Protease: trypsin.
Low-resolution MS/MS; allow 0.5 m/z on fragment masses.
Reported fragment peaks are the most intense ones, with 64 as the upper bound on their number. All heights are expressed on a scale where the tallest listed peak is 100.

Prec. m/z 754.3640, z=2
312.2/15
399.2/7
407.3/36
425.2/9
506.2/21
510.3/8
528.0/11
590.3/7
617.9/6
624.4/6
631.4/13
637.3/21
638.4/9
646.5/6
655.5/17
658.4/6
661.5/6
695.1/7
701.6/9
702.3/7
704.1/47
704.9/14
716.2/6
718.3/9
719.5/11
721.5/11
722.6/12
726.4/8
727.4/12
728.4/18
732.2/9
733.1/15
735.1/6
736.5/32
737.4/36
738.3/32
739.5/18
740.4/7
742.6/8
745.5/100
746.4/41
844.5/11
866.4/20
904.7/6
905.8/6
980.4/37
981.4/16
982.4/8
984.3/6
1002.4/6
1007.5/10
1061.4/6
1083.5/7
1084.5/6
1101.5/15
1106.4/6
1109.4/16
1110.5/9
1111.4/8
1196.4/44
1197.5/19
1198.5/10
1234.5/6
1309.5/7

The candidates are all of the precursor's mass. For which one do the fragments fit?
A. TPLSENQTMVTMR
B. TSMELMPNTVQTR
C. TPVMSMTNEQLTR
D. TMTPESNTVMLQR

The answer is TPLSENQTMVTMR, option A. Matching the b and y ions to the spectrum gives 16 for A, 3 for B, 4 for C and 3 for D.

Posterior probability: 0.99
Marked peaks: 407.3: y3, 506.2: y4, 637.3: y5, 738.3: y6, 866.4: y7, 980.4: y8, 1109.4: y9, 1196.4: y10, 1309.5: y11, 655.5: y11++, 704.1: y12++, 312.2: b3, 399.2: b4, 1002.4: b9, 1101.5: b10, 510.3: b5-H2O, 624.4: b6-H2O, 984.3: b9-H2O, 1083.5: b10-H2O, 745.5: parent-H2O++, 638.4: y5 isotope, 739.5: y6 isotope, 981.4: y8 isotope, 1110.5: y9 isotope, 1197.5: y10 isotope